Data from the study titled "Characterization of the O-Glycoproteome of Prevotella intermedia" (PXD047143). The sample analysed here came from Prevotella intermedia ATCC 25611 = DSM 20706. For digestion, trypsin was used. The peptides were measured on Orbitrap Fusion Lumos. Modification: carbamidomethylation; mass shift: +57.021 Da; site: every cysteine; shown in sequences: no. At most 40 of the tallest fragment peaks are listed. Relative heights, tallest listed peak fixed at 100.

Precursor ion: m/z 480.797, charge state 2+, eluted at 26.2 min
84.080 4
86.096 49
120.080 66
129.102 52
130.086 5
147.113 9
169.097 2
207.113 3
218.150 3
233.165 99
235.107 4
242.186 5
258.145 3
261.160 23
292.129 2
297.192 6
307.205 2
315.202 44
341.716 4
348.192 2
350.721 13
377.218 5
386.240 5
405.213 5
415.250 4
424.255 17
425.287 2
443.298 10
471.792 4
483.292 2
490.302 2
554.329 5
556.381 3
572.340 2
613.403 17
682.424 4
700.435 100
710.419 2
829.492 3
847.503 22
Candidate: LFSGLKPAK
Probability correct: 99%
Other possibilities: nothing close
Matched intensity: 98%
Identified fragments: imm(K-NH3) at 84.080, imm(L/I) at 86.096, imm(F) at 120.080, y1-H2O at 129.102, y1-NH3 at 130.086, y1 at 147.113, int. PA at 169.097, int. FS-CO at 207.113, y2 at 218.150, a2 at 233.165, int. FS at 235.107, int. LK at 242.186, int. SGL at 258.145, b2 at 261.160, int. FSG at 292.129, y3-H2O at 297.192, y6^2+ at 307.205, y3 at 315.202, y7-H2O^2+ at 341.716, b3 at 348.192, y7^2+ at 350.721, a4 at 377.218, int. SGLK at 386.240, b4 at 405.213, y8-H2O^2+ at 415.250, y8^2+ at 424.255, y4-H2O at 425.287, y4 at 443.298, parent-H2O^2+ at 471.792, y5 at 556.381, y6 at 613.403, y7-H2O at 682.424, y7 at 700.435, y8-H2O at 829.492, y8 at 847.503